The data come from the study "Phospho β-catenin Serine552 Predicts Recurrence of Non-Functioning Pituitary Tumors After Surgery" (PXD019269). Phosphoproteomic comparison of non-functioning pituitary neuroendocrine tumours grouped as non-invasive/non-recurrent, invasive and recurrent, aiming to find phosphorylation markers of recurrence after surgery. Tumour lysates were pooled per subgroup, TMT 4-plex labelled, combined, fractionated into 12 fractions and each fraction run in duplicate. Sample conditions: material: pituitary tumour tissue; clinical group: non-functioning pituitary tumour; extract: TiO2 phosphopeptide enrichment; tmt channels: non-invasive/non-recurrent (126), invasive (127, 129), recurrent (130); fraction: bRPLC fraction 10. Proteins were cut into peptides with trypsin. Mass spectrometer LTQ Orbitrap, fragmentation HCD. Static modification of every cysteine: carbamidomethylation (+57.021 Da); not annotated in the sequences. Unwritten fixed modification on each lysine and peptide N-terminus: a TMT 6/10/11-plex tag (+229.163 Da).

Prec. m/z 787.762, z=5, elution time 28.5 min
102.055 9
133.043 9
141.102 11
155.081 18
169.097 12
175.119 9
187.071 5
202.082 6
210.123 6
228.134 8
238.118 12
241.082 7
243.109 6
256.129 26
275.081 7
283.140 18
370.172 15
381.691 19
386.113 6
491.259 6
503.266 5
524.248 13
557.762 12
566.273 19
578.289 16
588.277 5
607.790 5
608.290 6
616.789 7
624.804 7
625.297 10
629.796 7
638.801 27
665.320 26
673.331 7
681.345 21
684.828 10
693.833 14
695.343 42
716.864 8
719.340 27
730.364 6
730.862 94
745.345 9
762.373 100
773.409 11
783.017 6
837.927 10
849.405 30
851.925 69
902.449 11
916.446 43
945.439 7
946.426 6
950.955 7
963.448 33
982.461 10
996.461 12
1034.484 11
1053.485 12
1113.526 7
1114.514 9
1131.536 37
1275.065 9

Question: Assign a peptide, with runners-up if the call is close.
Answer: GSETDGRDQTIALEECNQEGEPGTPANSPSSTSQR
Estimated confidence: near certain
Alternative assignments: none close

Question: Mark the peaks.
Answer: y_1 (175.119), y_4 (491.259), y_5 (578.289), y_6 (665.320), y_7 (762.373), y_7(2+) (381.691), y_8 (849.405), y_9 (963.448), y_10 (1034.484), y_11 (1131.536), y_11(2+) (566.273), y_14(2+) (693.833), b_3 (503.266), b_5 (719.340), b_8(2+) (524.248), b_9(2+) (588.277), b_10(2+) (638.801), b_11(2+) (695.343), b_12(2+) (730.862), b_14(2+) (851.925), b_15(2+) (916.446), b_16(2+) (996.461), b_17(2+) (1053.485), b_21(2+) (1275.065), y_7-NH3 (745.345), y_9-H2O (945.439), y_9-NH3 (946.426), y_11-H2O (1113.526), y_11-NH3 (1114.514), y_11-NH3(2+) (557.762), y_12-H2O(2+) (607.790), y_14-H2O(2+) (684.828), b_10-H2O(2+) (629.796), internal PA-CO (141.102), internal PG (155.081), internal PA (169.097), internal EG (187.071), internal NS (202.082), internal PGT-H2O (238.118), internal NQ (243.109), internal PGT (256.129), internal CN (275.081), internal PAN (283.140), internal PANS (370.172), immonium E (102.055), immonium C(cam) (133.043), y_12-H2O(2+)+i (608.290)

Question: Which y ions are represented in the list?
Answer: y1, y4, y5, y6, y7, y8, y9, y10, y11 and y14.

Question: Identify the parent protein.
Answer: Immunoglobulin superfamily member 1 (IGSF1, Q8N6C5), residues 1293 to 1327.